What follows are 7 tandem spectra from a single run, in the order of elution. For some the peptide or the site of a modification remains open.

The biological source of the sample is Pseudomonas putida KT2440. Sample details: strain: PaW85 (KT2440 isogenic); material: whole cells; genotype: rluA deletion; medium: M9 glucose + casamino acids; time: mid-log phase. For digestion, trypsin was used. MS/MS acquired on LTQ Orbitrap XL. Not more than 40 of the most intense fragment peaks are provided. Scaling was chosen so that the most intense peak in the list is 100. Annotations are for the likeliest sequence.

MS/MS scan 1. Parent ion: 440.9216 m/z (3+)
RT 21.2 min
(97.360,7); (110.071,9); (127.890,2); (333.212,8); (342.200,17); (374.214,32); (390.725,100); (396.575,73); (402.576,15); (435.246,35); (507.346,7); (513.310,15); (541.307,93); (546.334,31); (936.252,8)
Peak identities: no ion series assigned
Rank 1: no peptide assigned

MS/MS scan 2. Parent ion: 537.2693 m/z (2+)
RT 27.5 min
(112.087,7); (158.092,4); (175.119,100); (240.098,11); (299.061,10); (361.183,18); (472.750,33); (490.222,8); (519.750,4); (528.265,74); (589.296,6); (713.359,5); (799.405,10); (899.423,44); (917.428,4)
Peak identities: 112.087: imm(R-NH3), 158.092: y1-NH3, 175.119: y1, 240.098: b2-H2O, 361.183: y3, 472.750: y8^2+, 490.222: y4, 528.265: prec-H2O^2+, 589.296: y5, 713.359: b6, 799.405: y7-NH3, 899.423: b8
Rank 1: EQARVEADR
Confidence: highly likely
Modifications: none

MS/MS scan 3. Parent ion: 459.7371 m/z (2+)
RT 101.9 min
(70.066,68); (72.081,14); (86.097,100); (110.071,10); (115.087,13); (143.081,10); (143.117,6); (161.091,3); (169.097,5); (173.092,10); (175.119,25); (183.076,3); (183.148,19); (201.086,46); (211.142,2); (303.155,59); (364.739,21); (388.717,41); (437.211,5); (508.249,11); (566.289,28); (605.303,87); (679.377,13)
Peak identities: 70.066: imm(P), 86.097: imm(L/I), 169.097: internal-PA, 173.092: a2, 175.119: y1, 183.076: b2-H2O, 183.148: internal-LP-CO, 201.086: b2, 211.142: internal-LP, 303.155: y5^2+, 437.211: y3, 508.249: y4, 605.303: y5
Rank 1: EALPAFDR
Confidence: about even
Other possibilities: EAIPAFDR [about even]
These differ only by I and L, which have the same mass.

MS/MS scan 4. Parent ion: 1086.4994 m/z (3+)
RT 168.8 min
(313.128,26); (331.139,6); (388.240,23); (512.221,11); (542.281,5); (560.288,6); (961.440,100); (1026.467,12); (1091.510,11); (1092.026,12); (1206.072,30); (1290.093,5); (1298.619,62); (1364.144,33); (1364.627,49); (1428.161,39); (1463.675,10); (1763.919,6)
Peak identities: 313.128: b3-H2O, 331.139: b3, 388.240: y3, 512.221: b6-H2O, 542.281: y5-H2O, 560.288: y5, 961.440: y17^2+, 1091.510: y19^2+, 1206.072: y21^2+, 1290.093: y23-NH3^2+, 1298.619: y23^2+, 1428.161: y26^2+, 1463.675: y27^2+
Rank 1: GSWAGAMGQTQFIPTTYNTHAVDFDGDGRR selected as M+1
Confidence: highly likely
Modifications: none

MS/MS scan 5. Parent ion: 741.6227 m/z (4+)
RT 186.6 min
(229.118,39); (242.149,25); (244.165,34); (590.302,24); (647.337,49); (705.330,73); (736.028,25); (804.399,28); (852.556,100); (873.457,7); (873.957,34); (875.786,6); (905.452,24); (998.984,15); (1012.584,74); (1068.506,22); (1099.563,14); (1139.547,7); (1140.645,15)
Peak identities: no ion series assigned
Rank 1: unidentified

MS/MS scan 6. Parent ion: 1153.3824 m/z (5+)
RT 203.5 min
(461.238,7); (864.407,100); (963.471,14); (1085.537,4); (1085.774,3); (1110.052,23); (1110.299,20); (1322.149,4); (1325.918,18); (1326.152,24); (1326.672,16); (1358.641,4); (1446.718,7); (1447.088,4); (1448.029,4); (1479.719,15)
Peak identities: no ion series assigned
Rank 1: unassigned

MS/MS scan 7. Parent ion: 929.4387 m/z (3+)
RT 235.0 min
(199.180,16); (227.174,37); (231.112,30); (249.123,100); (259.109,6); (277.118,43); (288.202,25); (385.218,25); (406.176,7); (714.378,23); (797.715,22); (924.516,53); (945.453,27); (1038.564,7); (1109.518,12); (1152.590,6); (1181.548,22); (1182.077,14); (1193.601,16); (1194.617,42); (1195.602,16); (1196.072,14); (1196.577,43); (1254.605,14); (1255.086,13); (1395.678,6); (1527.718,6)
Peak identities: no ion series assigned
Rank 1: unknown